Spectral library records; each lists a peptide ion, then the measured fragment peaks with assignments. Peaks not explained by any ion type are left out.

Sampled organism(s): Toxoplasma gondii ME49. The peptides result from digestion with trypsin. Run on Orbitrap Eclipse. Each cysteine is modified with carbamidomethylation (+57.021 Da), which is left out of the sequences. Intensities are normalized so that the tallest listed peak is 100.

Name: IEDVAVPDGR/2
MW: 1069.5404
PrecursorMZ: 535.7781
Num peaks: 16
86.0961 100 immonium L/I
102.0546 15 immonium E
175.1185 13 y1
215.1387 46 a2
232.1404 32 y2
243.1341 26 b2
348.1960 30 y7-H2O++
358.1611 38 b3
444.2211 48 y4
526.7770 10 parent-H2O++
543.2890 23 y5
614.3273 62 y6
695.3849 34 y7-H2O
713.4001 35 y7
828.4223 83 y8
957.4619 27 y9
Reliability: 0.99

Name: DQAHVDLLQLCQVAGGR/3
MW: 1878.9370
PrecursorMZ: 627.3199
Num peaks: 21
133.0422 13 immonium C(cam)
175.1183 13 y1
216.0975 13 a2
289.1617 29 y3
360.1989 69 y4
452.1890 20 b4
459.2671 57 y5
510.7591 11 b9++
551.2574 19 b5
570.3022 17 y6-NH3
587.3267 63 y6
666.2845 41 b6
747.3571 100 y7
751.3723 16 a7
779.3690 92 b7
860.4425 69 y8
892.4516 54 b8
971.4812 12 y9-NH3
988.4981 16 y9
1020.5110 61 b9
1133.5947 17 b10
Reliability: 0.99